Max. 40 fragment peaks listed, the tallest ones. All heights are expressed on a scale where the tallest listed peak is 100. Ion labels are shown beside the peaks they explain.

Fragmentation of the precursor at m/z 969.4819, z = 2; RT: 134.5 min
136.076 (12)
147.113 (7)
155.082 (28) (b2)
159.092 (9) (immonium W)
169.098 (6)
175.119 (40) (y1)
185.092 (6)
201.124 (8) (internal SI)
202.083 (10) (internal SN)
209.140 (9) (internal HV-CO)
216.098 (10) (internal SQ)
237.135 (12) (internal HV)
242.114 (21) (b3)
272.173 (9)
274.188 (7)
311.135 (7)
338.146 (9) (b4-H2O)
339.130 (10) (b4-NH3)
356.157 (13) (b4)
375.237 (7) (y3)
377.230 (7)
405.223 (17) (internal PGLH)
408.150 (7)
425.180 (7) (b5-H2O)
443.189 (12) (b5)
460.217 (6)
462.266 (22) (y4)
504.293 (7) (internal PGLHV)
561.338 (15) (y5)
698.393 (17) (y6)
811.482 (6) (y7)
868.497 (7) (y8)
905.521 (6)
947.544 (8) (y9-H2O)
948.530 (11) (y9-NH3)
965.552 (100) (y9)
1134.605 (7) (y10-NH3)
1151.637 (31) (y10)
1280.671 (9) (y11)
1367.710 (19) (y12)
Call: PGSNSQSEWPGLHVSSIR [confident]
Molecular formula: C83H128N26O28
Calculated mass: 1936.9391 Da
Mass error: +5.2 ppm
Share of listed intensity explained: 86%
Cleavages seen: 15 of 17
Order taken from the database: P1-G2, S16-I17

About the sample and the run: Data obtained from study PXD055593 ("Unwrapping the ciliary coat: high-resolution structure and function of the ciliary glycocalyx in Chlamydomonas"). Organism(s): Chlamydomonas reinhardtii. The sample: strain: M32; genotype: wild type; material: isolated cilia. Digestion was done with trypsin. Run on Q Exactive HF, fragmented with HCD.